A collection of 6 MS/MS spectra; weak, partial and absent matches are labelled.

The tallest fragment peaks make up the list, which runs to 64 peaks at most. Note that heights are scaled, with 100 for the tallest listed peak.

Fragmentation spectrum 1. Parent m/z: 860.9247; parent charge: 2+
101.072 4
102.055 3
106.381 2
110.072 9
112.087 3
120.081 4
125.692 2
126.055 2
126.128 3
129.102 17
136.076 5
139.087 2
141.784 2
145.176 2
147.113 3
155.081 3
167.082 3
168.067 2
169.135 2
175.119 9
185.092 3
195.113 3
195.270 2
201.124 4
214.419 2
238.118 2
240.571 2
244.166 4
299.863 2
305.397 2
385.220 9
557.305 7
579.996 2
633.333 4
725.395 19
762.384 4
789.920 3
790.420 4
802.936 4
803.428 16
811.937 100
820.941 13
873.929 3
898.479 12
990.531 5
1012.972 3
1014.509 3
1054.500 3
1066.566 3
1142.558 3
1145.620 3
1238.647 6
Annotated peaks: no ion series assigned
Leading candidate: none found
Neutral mass: 1719.835 Da

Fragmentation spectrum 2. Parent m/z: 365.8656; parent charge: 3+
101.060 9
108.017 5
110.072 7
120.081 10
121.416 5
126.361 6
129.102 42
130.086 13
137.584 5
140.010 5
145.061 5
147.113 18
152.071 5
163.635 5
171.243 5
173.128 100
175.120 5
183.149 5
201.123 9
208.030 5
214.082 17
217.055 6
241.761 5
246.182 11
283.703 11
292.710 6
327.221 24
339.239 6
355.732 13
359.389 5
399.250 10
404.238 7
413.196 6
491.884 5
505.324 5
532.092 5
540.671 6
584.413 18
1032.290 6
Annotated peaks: 147.113 = y1 +K | 246.182 = y2 +V | 584.413 = y5 +PLK | 292.710 = y5++ | 201.123 = b2 +SL | 129.102 = y1-H2O | 130.086 = y1-NH3 | 327.221 = y6-H3PO4++ | 355.732 = y7-H3PO4++ | 399.250 = y8-H3PO4++ | 173.128 = a2 | 145.061 = internal-SG | 339.239 = internal-PLK
Leading candidate: SLSGS[Phospho]PLKVK
Estimated probability: 0.99
Matched intensity: 63%
Bond coverage: 4 of 9
Neutral mass: 1094.575 Da

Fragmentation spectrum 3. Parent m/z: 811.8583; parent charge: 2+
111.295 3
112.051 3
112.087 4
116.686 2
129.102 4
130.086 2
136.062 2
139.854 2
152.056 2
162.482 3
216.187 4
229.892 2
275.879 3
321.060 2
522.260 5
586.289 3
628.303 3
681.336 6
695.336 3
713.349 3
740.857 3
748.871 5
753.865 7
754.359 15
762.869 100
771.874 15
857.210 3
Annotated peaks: no ion series assigned
Leading candidate: unknown
Neutral mass: 1621.702 Da

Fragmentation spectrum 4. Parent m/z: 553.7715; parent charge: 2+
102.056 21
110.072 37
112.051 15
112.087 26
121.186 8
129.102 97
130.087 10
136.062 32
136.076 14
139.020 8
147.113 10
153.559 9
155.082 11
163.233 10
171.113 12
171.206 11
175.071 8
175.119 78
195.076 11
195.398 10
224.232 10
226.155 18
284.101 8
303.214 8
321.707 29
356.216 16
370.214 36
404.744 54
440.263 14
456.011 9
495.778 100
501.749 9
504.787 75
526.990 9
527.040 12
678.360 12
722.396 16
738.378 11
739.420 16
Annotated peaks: 175.119 = y1 +R | 321.707 = y5++ | 356.216 = y6-H3PO4++ | 404.744 = y7-H3PO4++ | 440.263 = y8-H3PO4++ | 678.360 = b7-H3PO4 | 102.056 = a1 | 504.787 = precursor-H3PO4++ | 112.087 = R-NH3 immonium
Leading candidate: EAPS[Phospho]PTLRR
Estimated probability: 0.90
Close rivals: EAPSPT[Phospho]LRR (confidence 0.10)
Matched intensity: 36%
Bond coverage: 2 of 8
Neutral mass: 1105.528 Da

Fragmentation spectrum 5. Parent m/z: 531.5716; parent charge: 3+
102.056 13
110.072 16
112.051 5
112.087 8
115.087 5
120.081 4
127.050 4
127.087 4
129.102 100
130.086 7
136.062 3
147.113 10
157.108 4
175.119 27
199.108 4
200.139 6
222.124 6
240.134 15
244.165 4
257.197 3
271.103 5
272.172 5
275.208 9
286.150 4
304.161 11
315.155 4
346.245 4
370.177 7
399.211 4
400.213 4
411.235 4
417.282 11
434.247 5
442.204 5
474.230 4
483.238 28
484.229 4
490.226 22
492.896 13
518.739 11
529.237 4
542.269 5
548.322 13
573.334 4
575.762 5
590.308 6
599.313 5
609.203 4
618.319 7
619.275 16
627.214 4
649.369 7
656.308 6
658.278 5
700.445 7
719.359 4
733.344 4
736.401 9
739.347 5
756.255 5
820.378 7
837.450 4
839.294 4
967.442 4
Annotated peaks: 147.113 = y1 +K | 275.208 = y2 +K | 346.245 = y3 +A | 417.282 = y4 +A | 548.322 = y5 +M | 649.369 = y6 +T | 736.401 = y7 +S | 837.450 = y8 +T | 627.214 = b5 | 756.255 = b6 +E | 129.102 = y1-H2O | 130.086 = y1-NH3 | 257.197 = y2-H2O | 442.204 = b4-H3PO4 | 529.237 = b5-H3PO4 | 609.203 = b5-H2O | 658.278 = b6-H3PO4 | 839.294 = b7-H2O | 102.056 = E immonium | 112.087 = R-NH3 immonium
Leading candidate: SRS[Phospho]ESETSTMAAKK
Estimated probability: 0.50
Close rivals: S[Phospho]RSESETSTMAAKK (confidence 0.40); SRSES[Phospho]ETSTMAAKK (confidence 0.05)
Neutral mass: 1591.693 Da

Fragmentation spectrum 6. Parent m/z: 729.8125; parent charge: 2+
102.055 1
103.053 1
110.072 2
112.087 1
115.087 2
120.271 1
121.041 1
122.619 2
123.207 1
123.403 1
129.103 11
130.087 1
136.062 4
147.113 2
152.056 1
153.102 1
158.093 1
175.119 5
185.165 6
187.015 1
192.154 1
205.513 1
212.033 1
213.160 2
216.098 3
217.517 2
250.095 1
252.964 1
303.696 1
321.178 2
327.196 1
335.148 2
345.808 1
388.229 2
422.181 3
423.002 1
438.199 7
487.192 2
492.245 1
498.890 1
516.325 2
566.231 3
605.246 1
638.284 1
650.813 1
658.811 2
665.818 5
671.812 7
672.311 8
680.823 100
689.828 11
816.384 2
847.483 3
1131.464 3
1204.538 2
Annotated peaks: 175.119 = y1 +R | 335.148 = y2 +C[Carbamidomethyl] | 422.181 = y3 +S | 487.192 = y7++ | 213.160 = b2 +LV | 158.093 = y1-NH3 | 605.246 = y5-H3PO4 | 438.199 = y7-H3PO4++ | 185.165 = a2 | 680.823 = precursor-H3PO4++ | 112.087 = R-NH3 immonium
Leading candidate: LVTGDRNNS[Phospho]SC[Carbamidomethyl]R
Estimated probability: 0.90
Close rivals: LVTGDRNNSS[Phospho]C[Carbamidomethyl]R (confidence 0.10)
Matched intensity: 55%
Bond coverage: 5 of 11
Neutral mass: 1457.610 Da

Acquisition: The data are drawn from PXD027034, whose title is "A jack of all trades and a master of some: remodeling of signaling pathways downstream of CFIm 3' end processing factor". Sample source (organism): Homo sapiens. Measured on Q Exactive HF.